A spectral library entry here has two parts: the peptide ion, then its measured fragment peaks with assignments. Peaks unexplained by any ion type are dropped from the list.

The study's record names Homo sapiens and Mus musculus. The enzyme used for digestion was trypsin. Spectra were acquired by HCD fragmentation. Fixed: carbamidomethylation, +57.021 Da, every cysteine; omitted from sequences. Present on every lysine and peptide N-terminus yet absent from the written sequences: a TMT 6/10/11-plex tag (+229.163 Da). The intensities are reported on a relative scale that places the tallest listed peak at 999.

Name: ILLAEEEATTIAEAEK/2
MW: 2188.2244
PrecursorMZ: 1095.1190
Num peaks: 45
230.170 999 tag ion
259.092 24 int. EE
315.259 381 a1+
330.129 36 int. AEE
343.254 755 b1+
376.275 450 y1+
428.343 76 a2+
456.338 754 b2+
505.318 192 y2+
541.428 67 a3+
569.422 449 b3+
576.355 320 y3+
612.463 29 a4+
640.460 280 b4+
687.388 24 y4-H2O+
705.399 168 y4+
741.506 40 a5+
769.501 222 b5+
776.435 273 y5+
870.549 36 a6+
889.517 117 y6+
898.543 173 b6+
990.565 105 y7+
999.586 33 a7+
1027.586 168 b7+
1073.599 32 y8-H2O+
1086.614 131 p-NH3++
1091.612 112 y8+
1098.624 108 b8+
1099.626 126 b8+ isotope
1162.651 93 y9+
1181.663 28 b9-H2O+
1182.670 34 b9-H2O+ isotope
1199.671 71 b9+
1200.676 76 b9+ isotope
1282.706 58 b10-H2O+
1283.715 78 b10-H2O+ isotope
1291.692 69 y10+
1292.695 70 y10+ isotope
1395.791 40 b11-H2O+
1420.735 51 y11+
1421.739 79 y11+ isotope
1549.772 48 y12+
1620.817 57 y13+
1733.902 25 y14+
Estimated probability: 0.99

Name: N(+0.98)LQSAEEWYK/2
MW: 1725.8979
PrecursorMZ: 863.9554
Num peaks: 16
159.091 39 immonium W
230.170 660 tag ion
345.197 999 b1+
376.275 348 y1+
458.280 104 b2+
539.339 149 y2+
558.342 42 a3+
586.338 65 b3+
673.369 63 b4+
725.418 124 y3+
744.411 39 b5+
856.432 37 b6-NH3+
873.449 75 b6+
1002.489 111 b7+
1141.564 43 y7+
1382.715 57 y9+
Estimated probability: 0.99

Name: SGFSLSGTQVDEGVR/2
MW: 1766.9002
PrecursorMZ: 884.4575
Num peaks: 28
158.092 95 y1-NH3+
175.119 387 y1+
230.170 999 tag ion
269.124 87 int. GTQ-H2O
287.136 58 int. GTQ
289.207 95 a1+
317.202 132 b1+
331.209 294 y3+
374.223 155 b2+
442.240 75 y4-H2O+
460.251 745 y4+
493.297 157 a3+
521.292 162 b3+
580.325 61 a4+
590.314 102 b4-H2O+
608.323 250 b4+
693.412 95 a5+
721.406 131 b5+
808.435 110 b6+
865.459 67 b7+
875.454 76 p-H2O++
960.473 69 y9+
966.500 75 b8+
1047.508 120 y10+
1094.564 106 b9+
1247.619 103 y12+
1308.662 120 b11+
1451.704 63 y14+
Estimated probability: 0.99

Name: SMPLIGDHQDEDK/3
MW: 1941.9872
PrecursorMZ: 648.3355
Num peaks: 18
110.071 549 immonium H
230.170 999 tag ion
317.203 194 b1+
376.276 436 y1+
420.249 90 a2+
448.243 420 b2+
491.303 140 y2+
500.749 105 y6++
602.339 83 y3-H2O+
620.346 221 y3+
630.386 131 a4+
658.381 434 b4+
735.374 401 y4+
771.463 127 b5+
846.407 147 y5-NH3+
863.432 160 y5+
943.512 382 b7+
1172.536 61 y8+
Estimated probability: 0.99

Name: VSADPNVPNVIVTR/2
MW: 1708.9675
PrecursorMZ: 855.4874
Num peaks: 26
158.092 28 y1-NH3+
175.119 165 y1+
212.103 193 int. PN
230.170 790 tag ion
259.139 38 y2-NH3+
276.165 28 y2+
301.244 221 a1+
311.171 246 int. PNV
329.238 211 b1+
416.271 113 b2+
424.255 108 int. PNVI
459.314 50 a3+
487.308 75 b3+
523.325 51 int. PNVIV
602.335 605 b4+
621.338 38 int. PNVPNV
798.482 164 y7+
813.430 190 b6+
884.507 84 a7+
897.554 44 y8+
912.497 179 b7+
1091.616 55 y10-NH3+
1108.645 999 y10+
1222.661 28 b10+
1223.658 35 b10+ isotope
1381.738 100 y13+
Estimated probability: 0.99